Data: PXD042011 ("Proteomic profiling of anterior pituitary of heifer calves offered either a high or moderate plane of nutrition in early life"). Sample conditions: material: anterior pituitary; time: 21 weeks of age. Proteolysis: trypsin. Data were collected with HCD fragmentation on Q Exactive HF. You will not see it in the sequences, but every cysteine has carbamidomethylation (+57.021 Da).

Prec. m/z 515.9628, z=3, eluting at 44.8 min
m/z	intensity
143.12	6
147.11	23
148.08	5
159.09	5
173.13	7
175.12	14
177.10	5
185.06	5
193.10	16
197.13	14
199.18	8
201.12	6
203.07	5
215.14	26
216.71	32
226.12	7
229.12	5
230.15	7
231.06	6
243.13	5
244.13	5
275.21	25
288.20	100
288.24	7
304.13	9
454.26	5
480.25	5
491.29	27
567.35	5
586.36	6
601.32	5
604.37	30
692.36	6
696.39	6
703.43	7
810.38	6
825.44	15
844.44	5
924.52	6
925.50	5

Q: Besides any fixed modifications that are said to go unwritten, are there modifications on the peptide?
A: The answer is no.

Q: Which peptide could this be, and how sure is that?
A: EITKLEEVLTDKK
How sure: 99%

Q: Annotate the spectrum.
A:
y1	147.11
y2	275.21
y4	491.29
y5	604.37
y6	703.43
b2	243.13
y5-H2O	586.36
b4-H2O	454.26
b5-H2O	567.35
b6-H2O	696.39
b7-H2O	825.44
b8-NH3	925.50
a2	215.14

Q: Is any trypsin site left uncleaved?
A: Yes; the enzyme missed 2, after K4 and K12.